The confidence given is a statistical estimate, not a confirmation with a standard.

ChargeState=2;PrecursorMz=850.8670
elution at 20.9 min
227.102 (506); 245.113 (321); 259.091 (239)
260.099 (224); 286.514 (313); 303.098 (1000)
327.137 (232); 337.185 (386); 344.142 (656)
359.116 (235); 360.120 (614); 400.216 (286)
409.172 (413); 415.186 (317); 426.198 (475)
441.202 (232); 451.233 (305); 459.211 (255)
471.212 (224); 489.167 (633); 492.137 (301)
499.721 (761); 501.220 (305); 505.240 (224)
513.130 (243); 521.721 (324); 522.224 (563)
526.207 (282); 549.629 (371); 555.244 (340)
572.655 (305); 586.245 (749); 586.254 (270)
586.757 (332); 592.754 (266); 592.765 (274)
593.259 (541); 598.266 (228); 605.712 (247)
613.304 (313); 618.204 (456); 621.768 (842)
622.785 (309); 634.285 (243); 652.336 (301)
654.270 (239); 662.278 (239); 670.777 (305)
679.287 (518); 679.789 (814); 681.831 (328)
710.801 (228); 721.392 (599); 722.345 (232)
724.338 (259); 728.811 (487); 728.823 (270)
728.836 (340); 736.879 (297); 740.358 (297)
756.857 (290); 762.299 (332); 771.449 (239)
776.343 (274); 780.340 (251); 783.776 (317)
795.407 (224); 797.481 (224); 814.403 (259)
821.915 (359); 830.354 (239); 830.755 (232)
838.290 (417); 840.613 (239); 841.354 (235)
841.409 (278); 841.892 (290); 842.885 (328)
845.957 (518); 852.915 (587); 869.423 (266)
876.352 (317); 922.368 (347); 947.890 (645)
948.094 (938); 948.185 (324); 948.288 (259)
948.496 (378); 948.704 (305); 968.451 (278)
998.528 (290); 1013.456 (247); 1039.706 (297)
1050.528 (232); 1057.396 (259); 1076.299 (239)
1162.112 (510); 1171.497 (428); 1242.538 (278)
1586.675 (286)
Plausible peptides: {"[Acetyl]-MEGEEKPAQEADVEP": 0.99}
Modifications: acetylation on the N-terminus
Monoisotopic mass: 1699.7247 Da
Mass error: -3.1 ppm
Share of listed intensity explained: 28%
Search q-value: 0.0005
Neutral mass: 1699.719 Da
Order taken from the database: M1-E2, K6-Q9, E14-P15
Ions assigned:
ion	m/z
y2 +EP	245.113
y4 +DV	459.211
b2 +[Acetyl]-ME	303.098
b3 +G	360.120
b4 +E	489.167
b5 +E	618.204
b9++	521.721
b10 +E	1171.497
b10++	586.254
b11 +A	1242.538
b11++	621.768
b12++ +D	679.287
b13++ +V	728.811
y2-H2O	227.102
y4-H2O	441.202
y8-NH3	841.354
y11-NH3++	598.266
b12-NH3++	670.777
int(DVE)	344.142
int(PAQE)	426.198
b10++ iso1	586.757
b12++ iso1	679.789

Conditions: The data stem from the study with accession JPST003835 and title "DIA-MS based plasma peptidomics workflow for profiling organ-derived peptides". The specimen is from Mus musculus. Sample details: material: pancreas; extract: endogenous peptide extract. Undigested sample; no protease applied. The measurements were made on timsTOF HT.